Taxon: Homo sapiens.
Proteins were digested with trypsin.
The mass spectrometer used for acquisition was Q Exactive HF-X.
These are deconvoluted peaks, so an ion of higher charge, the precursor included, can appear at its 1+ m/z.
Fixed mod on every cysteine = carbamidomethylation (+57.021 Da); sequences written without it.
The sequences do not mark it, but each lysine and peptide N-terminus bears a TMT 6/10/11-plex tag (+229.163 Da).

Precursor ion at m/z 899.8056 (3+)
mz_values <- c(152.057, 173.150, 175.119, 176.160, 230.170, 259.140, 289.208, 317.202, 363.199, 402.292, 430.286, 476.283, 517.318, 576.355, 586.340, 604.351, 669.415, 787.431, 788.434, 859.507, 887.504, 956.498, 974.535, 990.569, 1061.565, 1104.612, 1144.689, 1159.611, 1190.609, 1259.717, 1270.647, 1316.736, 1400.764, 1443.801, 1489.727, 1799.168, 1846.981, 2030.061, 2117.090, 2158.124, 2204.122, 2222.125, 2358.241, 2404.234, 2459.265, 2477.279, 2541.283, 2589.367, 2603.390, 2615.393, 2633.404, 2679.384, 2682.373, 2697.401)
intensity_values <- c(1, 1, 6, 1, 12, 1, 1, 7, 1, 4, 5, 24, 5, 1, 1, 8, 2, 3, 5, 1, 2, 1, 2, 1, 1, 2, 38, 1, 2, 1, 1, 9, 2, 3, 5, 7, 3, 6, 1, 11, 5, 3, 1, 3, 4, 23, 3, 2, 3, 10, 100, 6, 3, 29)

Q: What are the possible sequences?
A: SISSPSVSSETM[Oxidation]DKPVDLSTR
How sure: very strong, 99%

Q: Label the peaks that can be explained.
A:
mz,ion
175.119,y1
363.199,y3
476.283,y4
787.431,y7
1144.689,y8
1259.717,y9
317.202,b1
430.286,b2
517.318,b3
604.351,b4
788.434,b6
887.504,b7
974.535,b8
1061.565,b9
1190.609,b10
2222.125,b17
259.140,y2-NH3
1443.801,y11-CH4SO
2030.061,y17-CH4SO
2117.090,y18-CH4SO
586.340,b4-H2O
1489.727,b13-CH4SO
1846.981,b14-CH4SO
2158.124,b17-CH4SO
2204.122,b17-H2O
2358.241,b19-CH4SO
2404.234,b19-H2O
289.208,a1
402.292,a2
576.355,a4
859.507,a7
2697.401,prec
669.415,internal DKPV
230.170,whole tag

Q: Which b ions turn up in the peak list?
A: b1, b2, b3, b4, b6, b7, b8, b9, b10 and b17.

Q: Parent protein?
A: E3 SUMO-protein ligase RanBP2 (RANBP2, P49792), residues 2802 to 2822.